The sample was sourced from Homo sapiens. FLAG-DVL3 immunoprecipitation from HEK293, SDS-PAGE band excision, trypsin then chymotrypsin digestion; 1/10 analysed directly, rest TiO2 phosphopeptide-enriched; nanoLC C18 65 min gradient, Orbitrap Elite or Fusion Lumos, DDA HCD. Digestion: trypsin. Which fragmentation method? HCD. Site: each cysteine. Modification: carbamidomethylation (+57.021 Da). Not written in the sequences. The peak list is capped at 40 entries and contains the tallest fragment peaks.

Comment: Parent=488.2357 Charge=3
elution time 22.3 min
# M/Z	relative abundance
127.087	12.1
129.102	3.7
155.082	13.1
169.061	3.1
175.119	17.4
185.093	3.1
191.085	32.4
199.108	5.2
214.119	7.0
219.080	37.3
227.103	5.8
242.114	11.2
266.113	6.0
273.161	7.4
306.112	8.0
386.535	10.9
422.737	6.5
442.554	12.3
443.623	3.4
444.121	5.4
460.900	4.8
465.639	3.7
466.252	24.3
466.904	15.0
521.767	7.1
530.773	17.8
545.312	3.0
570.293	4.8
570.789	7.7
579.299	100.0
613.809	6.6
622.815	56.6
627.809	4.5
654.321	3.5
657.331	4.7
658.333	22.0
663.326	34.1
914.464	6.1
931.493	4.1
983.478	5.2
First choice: M(ox)ASPESGLEVRDR, 0.99
Mods: oxidation on M1
Chemical formula: C58H99N19O23S
Calculated mass: 1461.6882 Da
Backbone bonds with an ion: 8 of 12
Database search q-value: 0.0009
From protein: Segment polarity protein dishevelled homolog DVL-3 (DVL3, Q92997)
Cleavage: one end was not made by the enzyme
Residues whose order the peaks leave open: G7-E9, V10-D12
Explained peaks: 579.299: y10++ | 622.815: y11++ | 219.080: b2 | 191.085: a2 | 466.252: y8++ | 658.333: y12++ | 530.773: y9++ | 175.119: y1 | 466.904: p-CH4SO+++ | 155.082: b2-CH4SO | 242.114: b3-CH4SO | 386.535: y10+++ | 306.112: b3 | 570.789: y10-NH3++ | 273.161: y4++ | 521.767: y9-H2O++ | 613.809: y11-H2O++ | 422.737: y7++ | 914.464: y8-NH3 | 227.103: int. PE | 199.108: int. PE-CO | 570.293: y10-H2O++ | 657.331: y5-NH3 | 931.493: y8 | 185.093: int. SP | 545.312: y4